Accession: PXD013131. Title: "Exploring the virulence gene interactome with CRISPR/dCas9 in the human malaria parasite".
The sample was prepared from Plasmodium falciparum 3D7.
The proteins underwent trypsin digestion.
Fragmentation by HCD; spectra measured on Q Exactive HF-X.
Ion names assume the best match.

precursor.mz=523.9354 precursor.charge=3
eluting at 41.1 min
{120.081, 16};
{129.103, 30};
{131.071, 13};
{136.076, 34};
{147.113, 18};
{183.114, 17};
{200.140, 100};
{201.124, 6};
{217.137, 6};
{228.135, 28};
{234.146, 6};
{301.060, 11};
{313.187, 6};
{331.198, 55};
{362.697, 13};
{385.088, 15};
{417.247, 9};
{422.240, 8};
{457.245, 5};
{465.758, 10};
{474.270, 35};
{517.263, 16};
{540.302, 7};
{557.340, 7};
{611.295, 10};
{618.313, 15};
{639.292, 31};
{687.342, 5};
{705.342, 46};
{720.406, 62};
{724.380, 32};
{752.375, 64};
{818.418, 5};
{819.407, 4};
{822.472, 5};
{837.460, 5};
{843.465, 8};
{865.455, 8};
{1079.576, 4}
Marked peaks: 752.375: b6; 331.198: y3; 705.342: y7; 136.076: imm. Y; 724.380: a6; 639.292: b5; 129.103: y1-H2O; 147.113: y1; 183.114: int IS-H2O; 120.081: imm. F; 517.263: y5; 618.313: y6; 611.295: b11-H2O++; 865.455: b7; 201.124: int IS; 313.187: y3-H2O; 234.146: y2; 818.418: y8; 837.460: a7
Leading candidate: FRDGYLISTGEPSK
Est. probability: 99%
PTMs: none; Calculated mass: 1568.7835 Da; Error: +0.6 ppm; Intensity explained: 54%; Source protein: 40S ribosomal protein S3 (PF3D7_1465900, Q8IKH8); Order not fixed by the main ion series: F1-Y5, G10-E11